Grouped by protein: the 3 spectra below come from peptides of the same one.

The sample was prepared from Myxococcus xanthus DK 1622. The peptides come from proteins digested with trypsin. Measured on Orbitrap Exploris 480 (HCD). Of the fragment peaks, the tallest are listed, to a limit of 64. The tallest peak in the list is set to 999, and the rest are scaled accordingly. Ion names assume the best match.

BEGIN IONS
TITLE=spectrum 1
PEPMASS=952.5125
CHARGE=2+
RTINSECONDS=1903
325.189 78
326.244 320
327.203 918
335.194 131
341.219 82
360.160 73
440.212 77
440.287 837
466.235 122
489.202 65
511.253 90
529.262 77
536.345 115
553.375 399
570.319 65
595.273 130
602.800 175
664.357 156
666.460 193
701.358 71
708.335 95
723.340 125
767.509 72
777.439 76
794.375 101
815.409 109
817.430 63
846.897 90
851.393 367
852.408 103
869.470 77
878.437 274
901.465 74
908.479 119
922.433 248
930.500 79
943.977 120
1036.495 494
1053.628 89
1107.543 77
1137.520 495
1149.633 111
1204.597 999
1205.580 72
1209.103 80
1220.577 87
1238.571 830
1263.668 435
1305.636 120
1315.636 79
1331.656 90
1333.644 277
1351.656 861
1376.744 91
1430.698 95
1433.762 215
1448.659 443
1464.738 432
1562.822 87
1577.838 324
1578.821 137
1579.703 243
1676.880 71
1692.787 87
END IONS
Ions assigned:
335.19 → y3 +STK
466.24 → y4 +M
595.27 → y5 +E
723.34 → y6 +Q
794.38 → y7 +A
851.39 → y8 +G
922.43 → y9 +A
1137.52 → y11 +TN
1238.57 → y12 +T
1351.66 → y13 +L
1464.74 → y14 +I
1577.84 → y15 +L
1676.88 → y16 +V
327.20 → b3 +NIV
440.29 → b4 +L
553.38 → b5 +I
666.46 → b6 +L
767.51 → b7 +T
1053.63 → b10 +TNA
1220.58 → y12-H2O
1333.64 → y13-H2O
536.35 → b5-NH3
326.24 → int(IVL)
Likeliest peptide: NIVLILTTNAGAQEMSTK
Est. probability: 0.99
Likely interfering peptide: ALSAEGINIQMISTSEIK, charge 2, m/z 953.01; its peaks: b6 529.26, y6 664.36, y7 777.44, b9 869.47, y8 908.48, y11 1263.67, y12 1376.74, y13 1433.76, y14 1562.82

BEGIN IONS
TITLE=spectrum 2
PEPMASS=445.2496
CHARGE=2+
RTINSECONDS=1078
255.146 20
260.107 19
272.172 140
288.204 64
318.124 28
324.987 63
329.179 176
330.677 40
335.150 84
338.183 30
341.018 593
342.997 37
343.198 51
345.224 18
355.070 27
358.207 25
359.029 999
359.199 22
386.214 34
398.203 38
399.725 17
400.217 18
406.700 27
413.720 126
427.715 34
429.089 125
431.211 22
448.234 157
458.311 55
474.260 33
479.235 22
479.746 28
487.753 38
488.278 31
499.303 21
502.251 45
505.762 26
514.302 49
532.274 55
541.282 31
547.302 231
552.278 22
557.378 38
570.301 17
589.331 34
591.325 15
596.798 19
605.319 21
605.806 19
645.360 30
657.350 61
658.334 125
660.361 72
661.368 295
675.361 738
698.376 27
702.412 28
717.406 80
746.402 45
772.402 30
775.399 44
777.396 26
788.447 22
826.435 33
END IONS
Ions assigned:
335.15 → y2 +C(cam)R
448.23 → y3 +L
547.30 → y4 +V
675.36 → y5 +Q
338.18 → y5 2+
788.45 → y6 +I
343.20 → b3 +TIQ
318.12 → y2-NH3
431.21 → y3-NH3
658.33 → y5-NH3
386.21 → y6-NH3 2+
Likeliest peptide: TIQVLC(cam)R
Est. probability: 0.99

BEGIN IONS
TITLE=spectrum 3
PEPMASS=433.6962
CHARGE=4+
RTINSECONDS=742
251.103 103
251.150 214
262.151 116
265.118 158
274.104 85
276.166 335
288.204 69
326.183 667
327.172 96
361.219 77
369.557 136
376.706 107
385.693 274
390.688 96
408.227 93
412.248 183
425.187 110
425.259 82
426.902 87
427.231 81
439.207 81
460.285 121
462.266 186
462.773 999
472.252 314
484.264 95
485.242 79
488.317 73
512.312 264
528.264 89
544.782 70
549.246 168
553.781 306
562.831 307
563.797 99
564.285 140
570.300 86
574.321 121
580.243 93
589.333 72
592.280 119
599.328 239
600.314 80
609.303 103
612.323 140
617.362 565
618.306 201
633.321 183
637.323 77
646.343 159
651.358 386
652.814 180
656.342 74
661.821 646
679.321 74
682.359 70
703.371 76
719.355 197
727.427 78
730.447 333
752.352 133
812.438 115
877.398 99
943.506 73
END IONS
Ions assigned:
262.15 → y2 +SR
361.22 → y3 +V
462.27 → y4 +T
599.33 → y5 +H
727.43 → y6 +K
943.51 → y8 +SE
472.25 → y8 2+
553.78 → y9 2+ +Y
618.31 → y10 2+ +E
661.82 → y11 2+ +S
544.78 → y9-H2O 2+
609.30 → y10-H2O 2+
652.81 → y11-H2O 2+
251.10 → a2
Likeliest peptide: YDMSEYSEKHTVSR
Est. probability: 0.99

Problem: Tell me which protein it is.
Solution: ATP-dependent Clp protease, ATP-binding subunit ClpA (clpA, Q1CZL2).

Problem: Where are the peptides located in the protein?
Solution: TIQVLCR (208-214), YDMSEYSEKHTVSR (529-542), NIVLILTTNAGAQEMSTK (608-625).

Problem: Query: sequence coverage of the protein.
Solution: The coverage comes to 39 of 765 residues, or 5%.